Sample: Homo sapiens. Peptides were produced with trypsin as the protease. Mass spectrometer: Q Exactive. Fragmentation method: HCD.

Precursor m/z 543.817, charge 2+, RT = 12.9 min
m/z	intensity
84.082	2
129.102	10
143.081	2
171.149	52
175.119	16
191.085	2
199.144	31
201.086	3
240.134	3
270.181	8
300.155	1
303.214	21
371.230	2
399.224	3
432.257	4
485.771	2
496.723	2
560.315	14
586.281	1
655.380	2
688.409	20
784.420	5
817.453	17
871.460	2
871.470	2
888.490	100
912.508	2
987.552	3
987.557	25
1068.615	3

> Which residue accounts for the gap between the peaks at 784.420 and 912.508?
Difference 128.088, in line with lysine (K) (residue mass 128.095).

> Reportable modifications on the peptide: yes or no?
Negative.

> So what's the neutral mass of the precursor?
Take the m/z, subtract 1.00728, multiply what remains by 2, and you get 1085.619 Da.

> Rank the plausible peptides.
  VVAEKQEKR, probability 0.99

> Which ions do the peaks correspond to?
84.082,immonium K-NH3
171.149,a2
175.119,y1
199.144,b2
201.086,int AE
270.181,b3
300.155,int VAE
303.214,y2
371.230,a4
399.224,b4
432.257,y3
485.771,y8-NH3(2+)
560.315,y4
655.380,b6
688.409,y5
784.420,b7
817.453,y6
871.460,y7-NH3
888.490,y7
912.508,b8
987.557,y8

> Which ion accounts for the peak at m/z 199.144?
That peak, m/z 199.144, is b2: the first 2 residues (VV), charge 1+.